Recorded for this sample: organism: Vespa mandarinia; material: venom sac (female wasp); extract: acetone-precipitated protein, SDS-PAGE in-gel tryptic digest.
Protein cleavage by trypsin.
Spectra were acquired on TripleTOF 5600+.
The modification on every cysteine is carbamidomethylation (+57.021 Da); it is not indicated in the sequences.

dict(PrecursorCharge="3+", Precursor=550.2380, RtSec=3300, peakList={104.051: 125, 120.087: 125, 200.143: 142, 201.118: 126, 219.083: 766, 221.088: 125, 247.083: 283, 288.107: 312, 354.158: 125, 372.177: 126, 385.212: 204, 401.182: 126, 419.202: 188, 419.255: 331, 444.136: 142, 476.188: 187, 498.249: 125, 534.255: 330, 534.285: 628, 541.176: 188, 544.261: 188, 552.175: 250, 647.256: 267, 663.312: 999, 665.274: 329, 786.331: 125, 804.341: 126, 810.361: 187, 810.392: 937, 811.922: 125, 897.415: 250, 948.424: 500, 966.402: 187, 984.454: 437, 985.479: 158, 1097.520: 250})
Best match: DMSSMLSSFEDLMR
Assignment confidence: probable, 90%
Competing matches: none found
Modifications: none | Mass error: -1.3 ppm | Bond coverage: 5 of 13 | Observed mass: 1647.692 Da | Order not shown by the fragments: D1-M5, E10-R14
Fragment assignments:
y5	663.312
y6	810.392
y7	897.415
y8	984.454
y9	1097.520
b5	552.175
b6	665.274
b6-H2O	647.256
a2	219.083
Imm-M	104.051